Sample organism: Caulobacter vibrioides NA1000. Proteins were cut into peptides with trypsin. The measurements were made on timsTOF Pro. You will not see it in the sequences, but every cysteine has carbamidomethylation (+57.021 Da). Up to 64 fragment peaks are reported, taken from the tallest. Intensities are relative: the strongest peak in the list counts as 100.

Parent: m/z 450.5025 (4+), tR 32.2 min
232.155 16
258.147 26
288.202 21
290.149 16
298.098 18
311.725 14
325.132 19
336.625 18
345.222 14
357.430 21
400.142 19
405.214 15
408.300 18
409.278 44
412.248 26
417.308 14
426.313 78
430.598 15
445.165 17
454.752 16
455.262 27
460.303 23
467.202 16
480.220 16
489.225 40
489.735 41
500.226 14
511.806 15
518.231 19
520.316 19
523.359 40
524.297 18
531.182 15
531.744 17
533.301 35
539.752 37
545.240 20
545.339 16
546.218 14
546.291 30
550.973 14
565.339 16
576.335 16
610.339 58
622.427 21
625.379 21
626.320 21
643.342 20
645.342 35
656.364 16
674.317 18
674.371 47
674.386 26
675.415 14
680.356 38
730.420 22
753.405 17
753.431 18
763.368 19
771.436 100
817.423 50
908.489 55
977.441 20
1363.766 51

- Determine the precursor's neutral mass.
  1797.981 Da, i.e. (m/z − 1.00728) × 4.

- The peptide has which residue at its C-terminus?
  Lysine (K).

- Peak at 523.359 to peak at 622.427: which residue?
  Delta = 99.068; match: valine (V) (residue mass 99.068).

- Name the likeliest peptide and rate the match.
  ALKLPVVTCHFKEEK (99%)

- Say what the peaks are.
  426.313 → b4
817.423 → y6
409.278 → b4-NH3
489.225 → y7²⁺
523.359 → b5
680.356 → y5
539.752 → y8²⁺
533.301 → y4
258.147 → y2-H2O
622.427 → b6
977.441 → y7
408.300 → b4-H2O
753.431 → b13-H2O²⁺
445.165 → CHF internal
480.220 → y7-H2O²⁺
405.214 → FKE internal
Looks chimeric with: FGDIDVLKHPEELRK/4 at m/z 449.75, with y4 545.339, y5 674.386, y6 771.436, y7 908.489, y11 1363.766